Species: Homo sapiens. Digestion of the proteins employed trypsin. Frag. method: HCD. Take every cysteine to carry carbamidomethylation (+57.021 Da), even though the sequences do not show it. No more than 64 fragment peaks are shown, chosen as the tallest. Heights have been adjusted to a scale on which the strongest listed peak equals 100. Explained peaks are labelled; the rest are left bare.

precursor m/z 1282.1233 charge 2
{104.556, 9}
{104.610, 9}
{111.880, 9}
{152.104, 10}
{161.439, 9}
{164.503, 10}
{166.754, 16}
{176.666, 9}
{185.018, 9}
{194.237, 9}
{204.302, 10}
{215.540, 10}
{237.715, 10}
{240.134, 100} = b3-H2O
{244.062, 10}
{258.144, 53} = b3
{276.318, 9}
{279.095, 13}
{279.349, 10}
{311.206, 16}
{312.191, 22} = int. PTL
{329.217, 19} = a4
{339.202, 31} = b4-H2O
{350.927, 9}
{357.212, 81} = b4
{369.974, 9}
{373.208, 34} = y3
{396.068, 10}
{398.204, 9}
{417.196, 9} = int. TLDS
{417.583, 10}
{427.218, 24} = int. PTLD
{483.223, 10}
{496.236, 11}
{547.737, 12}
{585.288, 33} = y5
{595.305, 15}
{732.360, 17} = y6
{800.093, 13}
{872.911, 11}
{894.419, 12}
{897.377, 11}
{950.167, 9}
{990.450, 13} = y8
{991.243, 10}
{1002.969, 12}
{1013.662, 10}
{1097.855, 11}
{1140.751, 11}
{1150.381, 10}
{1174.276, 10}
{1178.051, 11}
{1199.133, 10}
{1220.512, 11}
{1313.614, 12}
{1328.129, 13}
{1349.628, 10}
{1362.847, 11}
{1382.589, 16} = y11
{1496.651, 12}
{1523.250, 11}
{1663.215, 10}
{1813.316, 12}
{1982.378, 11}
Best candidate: GTVVVPTLDSVLYDNQ(deam)EFPDPEK (prob. 0.70) / GTVVVPTLDSVLYDN(deam)QEFPDPEK (prob. 0.20)
Source protein: Cytochrome P450 2E1 (CYP2E1, P05181); Protein's organism: Homo sapiens; Measured neutral mass: 2562.232 Da